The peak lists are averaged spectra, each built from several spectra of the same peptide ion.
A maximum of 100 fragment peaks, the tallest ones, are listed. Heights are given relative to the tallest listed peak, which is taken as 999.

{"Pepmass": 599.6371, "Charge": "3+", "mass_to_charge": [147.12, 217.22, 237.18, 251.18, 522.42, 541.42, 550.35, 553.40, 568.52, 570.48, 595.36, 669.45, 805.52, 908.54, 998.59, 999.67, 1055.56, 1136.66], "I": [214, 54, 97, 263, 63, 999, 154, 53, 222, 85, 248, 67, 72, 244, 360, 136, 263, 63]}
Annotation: 147.12 y1 +K | 541.42 y5 | 998.59 y9 | 568.52 y10++ +H | 217.22 y2-NH3 | 999.67 y9 13C
Likeliest peptide: SNFAELHVGWDPLPSK
Probability: 90%
PTMs: none; Formula: C83H121N21O24; Intensity explained: 54%; Stretches of unproven order: S1-L6, V8-D11, P12-S15

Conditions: The sample originates from Zea mays. Dissociation method: HCD. Fragment m/z values are accurate only to about 0.5.